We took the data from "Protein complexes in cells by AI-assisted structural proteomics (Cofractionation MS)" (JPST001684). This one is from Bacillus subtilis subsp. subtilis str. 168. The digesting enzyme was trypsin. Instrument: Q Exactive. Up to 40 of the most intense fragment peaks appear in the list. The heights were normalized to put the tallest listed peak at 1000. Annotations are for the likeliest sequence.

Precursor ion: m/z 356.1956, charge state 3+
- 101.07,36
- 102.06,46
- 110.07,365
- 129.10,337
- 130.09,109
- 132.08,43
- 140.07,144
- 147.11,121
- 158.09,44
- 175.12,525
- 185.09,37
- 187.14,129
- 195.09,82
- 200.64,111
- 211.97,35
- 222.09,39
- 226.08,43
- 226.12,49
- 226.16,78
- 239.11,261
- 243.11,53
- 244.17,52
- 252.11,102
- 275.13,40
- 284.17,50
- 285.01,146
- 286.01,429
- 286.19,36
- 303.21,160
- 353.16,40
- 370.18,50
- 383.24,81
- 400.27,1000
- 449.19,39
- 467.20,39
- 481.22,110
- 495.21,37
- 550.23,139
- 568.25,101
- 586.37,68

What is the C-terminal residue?
R = arginine.

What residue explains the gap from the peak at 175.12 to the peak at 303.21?
Subtraction gives 128.09, which matches the residue mass of lysine (K) (128.09).

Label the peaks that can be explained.
400.27 -> y3; 175.12 -> y1; 110.07 -> immonium H; 239.11 -> b2; 303.21 -> y2; 550.23 -> b5-H2O; 200.64 -> y3++; 481.22 -> b4; 252.11 -> HN internal; 568.25 -> b5; 383.24 -> y3-NH3; 226.16 -> PK internal; 586.37 -> y5; 243.11 -> NQ internal; 158.09 -> y1-NH3; 353.16 -> b3; 467.20 -> HNQS internal; 101.07 -> immonium Q; 286.19 -> y2-NH3

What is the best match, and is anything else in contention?
THNQSVPKR
Reliability: confident, 99%

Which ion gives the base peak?
m/z 400.27 is assigned as y3, that is, the last 3 residues (PKR), charge 1+.

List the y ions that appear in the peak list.
y1, y2, y3 and y5.

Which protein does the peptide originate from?
Cell division protein FtsZ (ftsZ, P17865), residues 336 to 344.